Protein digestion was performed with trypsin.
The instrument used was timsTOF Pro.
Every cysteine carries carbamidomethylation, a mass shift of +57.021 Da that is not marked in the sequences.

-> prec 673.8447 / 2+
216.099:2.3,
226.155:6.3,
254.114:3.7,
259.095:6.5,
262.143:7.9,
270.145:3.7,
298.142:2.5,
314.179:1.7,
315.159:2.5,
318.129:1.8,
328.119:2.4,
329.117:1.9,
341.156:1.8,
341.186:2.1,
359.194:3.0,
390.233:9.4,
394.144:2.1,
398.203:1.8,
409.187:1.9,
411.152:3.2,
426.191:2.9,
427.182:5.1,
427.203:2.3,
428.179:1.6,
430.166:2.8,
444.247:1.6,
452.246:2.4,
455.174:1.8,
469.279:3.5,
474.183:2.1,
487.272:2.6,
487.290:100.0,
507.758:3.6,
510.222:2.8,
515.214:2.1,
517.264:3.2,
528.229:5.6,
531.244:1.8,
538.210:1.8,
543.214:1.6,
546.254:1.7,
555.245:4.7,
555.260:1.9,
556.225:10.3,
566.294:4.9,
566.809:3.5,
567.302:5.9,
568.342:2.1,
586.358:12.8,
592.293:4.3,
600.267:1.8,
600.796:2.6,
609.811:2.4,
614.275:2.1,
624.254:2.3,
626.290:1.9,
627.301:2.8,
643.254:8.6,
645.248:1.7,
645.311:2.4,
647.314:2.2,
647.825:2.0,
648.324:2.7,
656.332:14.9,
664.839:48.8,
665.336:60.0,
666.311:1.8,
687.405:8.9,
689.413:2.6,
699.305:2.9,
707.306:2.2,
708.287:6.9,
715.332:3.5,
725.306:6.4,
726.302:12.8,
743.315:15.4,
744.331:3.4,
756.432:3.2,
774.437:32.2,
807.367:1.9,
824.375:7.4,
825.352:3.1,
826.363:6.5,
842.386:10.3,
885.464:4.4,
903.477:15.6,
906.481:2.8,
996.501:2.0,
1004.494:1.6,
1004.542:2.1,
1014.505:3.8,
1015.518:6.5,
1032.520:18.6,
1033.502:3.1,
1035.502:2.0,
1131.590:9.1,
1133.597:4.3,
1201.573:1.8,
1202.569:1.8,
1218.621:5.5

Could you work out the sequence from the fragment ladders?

The precursor has m/z 673.8447 and charge 2+, which gives a neutral mass of 1345.675 Da.

The y-ion series, read from the C-terminus, with a start of 19.018 (water plus a proton):
y2 262.143: +243.125 = tentatively D + K, or R + S, order unknown
y3 390.233: +128.090 = K
y4 487.290: +97.057 = P
y5 586.358: +99.068 = V
y6 687.405: +101.047 = T
y7 774.437: +87.032 = S
y8 903.477: +129.040 = E
y9 1032.520: +129.043 = E
y10 1131.590: +99.070 = V
y11 1218.621: +87.031 = S
Subtracting the last y ion from MH+: 128.06 = Q

Sequence with mass gaps: QSVEESTVPK{243.125}.

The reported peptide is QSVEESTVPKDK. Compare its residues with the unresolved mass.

243.125: DK, 243.122 by calculation
Calculated mass 1345.673 Da; observed 1345.675 Da.

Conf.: secure
Ion assignments: 262.14 (y2), 390.23 (y3), 487.29 (y4), 586.36 (y5), 687.41 (y6), 774.44 (y7), 903.48 (y8), 452.25 (y8^2), 1032.52 (y9), 1131.59 (y10), 566.29 (y10^2), 1218.62 (y11), 609.81 (y11^2), 216.10 (b2), 600.80 (b11^2), 469.28 (y4-H2O), 568.34 (y5-H2O), 756.43 (y7-H2O), 885.46 (y8-H2O), 1014.51 (y9-H2O), 507.76 (y9-H2O^2), 1201.57 (y11-NH3), 298.14 (b3-NH3), 426.19 (b4-H2O), 427.18 (b4-NH3), 555.25 (b5-H2O), 556.23 (b5-NH3), 643.25 (b6-NH3), 743.32 (b7-H2O), 842.39 (b8-H2O), 664.84 (prec-H2O^2), 665.34 (prec-NH3^2), 226.16 (int PK), 259.10 (int EE), 318.13 (int EST), 1202.57 (y11-NH3 iso1)